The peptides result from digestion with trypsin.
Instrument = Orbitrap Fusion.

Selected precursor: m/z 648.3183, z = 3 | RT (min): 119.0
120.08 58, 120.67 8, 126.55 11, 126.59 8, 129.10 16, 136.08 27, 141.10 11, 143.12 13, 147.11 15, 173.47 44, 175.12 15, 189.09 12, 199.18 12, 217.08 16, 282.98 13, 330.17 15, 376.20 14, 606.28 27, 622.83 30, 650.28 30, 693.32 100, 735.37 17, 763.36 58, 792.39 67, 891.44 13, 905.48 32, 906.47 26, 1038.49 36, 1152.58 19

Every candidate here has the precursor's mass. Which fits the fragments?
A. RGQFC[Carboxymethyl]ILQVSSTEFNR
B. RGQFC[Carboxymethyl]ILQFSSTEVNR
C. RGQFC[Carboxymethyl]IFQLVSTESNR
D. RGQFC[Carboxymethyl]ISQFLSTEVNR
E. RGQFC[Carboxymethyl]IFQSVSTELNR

C

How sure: 99%
Peak identities: 693.32 (y6) | 792.39 (y7) | 120.08 (imm F) | 763.36 (b6) | 1038.49 (b8) | 905.48 (y8) | 650.28 (b5) | 606.28 (y5) | 735.37 (a6) | 217.08 (internal ES) | 175.12 (y1) | 376.20 (y3)